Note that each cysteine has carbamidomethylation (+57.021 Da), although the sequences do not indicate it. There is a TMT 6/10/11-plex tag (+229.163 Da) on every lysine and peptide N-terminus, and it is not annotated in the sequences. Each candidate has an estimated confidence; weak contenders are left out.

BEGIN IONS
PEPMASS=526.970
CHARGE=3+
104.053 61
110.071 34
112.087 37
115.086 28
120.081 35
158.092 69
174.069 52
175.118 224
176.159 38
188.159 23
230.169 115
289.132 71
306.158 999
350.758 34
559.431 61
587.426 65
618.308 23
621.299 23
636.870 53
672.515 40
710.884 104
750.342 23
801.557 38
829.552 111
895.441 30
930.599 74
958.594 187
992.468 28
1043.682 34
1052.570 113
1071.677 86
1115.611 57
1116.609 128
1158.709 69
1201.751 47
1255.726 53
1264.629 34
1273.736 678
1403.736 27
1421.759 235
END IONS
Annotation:
ion	m/z
y1 +R	175.12
y2 +M	306.16
y5 +LSD	621.30
y6 +E	750.34
y8 +LE	992.47
b1 +K	587.43
b2^2 +L	350.76
b3 +E	829.55
b4 +E	958.59
b5 +L	1071.68
b6 +S	1158.71
b7 +D	1273.74
y1-NH3	158.09
y2-NH3	289.13
b7-H2O	1255.73
a1	559.43
a2	672.52
a3	801.56
a4	930.60
a5	1043.68
immonium M	104.05
immonium R-NH3	112.09
whole tag	230.17
Likeliest peptide: KLEELSDMR (prob. 99%)
Molecular formula: C62[13C]8H121N15[15N]2O21S
Theoretical neutral mass: 1577.8853 Da
Share of listed intensity explained: 75%
Bonds covered: 8 of 8
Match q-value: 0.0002
Measured neutral mass: 1577.888 Da

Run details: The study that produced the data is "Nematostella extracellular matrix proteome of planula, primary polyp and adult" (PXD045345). Sample: Nematostella vectensis. Recorded for this sample: material: decellularized mesoglea (extracellular matrix). Digestion enzyme: trypsin. Acquisition was done on Q Exactive.